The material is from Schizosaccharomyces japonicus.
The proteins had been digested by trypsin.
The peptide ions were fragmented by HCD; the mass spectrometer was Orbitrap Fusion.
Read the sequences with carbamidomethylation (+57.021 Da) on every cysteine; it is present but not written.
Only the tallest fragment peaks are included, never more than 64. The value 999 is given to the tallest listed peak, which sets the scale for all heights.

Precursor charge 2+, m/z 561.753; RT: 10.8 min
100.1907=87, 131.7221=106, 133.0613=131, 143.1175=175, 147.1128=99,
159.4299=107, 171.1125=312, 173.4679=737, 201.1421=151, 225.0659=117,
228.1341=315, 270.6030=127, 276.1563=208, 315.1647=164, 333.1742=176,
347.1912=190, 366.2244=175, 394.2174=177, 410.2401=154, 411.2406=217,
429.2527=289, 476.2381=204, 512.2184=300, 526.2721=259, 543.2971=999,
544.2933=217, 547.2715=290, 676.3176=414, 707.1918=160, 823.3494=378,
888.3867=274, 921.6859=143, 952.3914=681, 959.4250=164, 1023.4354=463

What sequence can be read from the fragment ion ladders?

The precursor sits at m/z 561.753 with charge 2+, so the neutral mass is 1121.491 Da.

y series, C-terminal residue first, counted from water plus a proton (19.018):
y1 147.1128: +128.0950 = K
y2 276.1563: +129.0435 = E
y3 347.1912: +71.0349 = A
y4 476.2381: +129.0469 = E
y5 547.2715: +71.0334 = A
y6 676.3176: +129.0461 = E
y7 823.3494: +147.0318 = M(+15.99)
y8 952.3914: +129.0420 = E
y9 1023.4354: +71.0440 = A
Step from the last y ion to MH+: 99.06 = V

It matches VAEM[Oxidation]EAEAEK, which is 1121.491 Da by calculation.

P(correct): 99%
Fragment matches:
147.1128,y1
276.1563,y2
347.1912,y3
476.2381,y4
547.2715,y5
676.3176,y6
823.3494,y7
952.3914,y8
1023.4354,y9
512.2184,y9 2+
171.1125,b2
959.4250,y9-CH4SO
143.1175,a2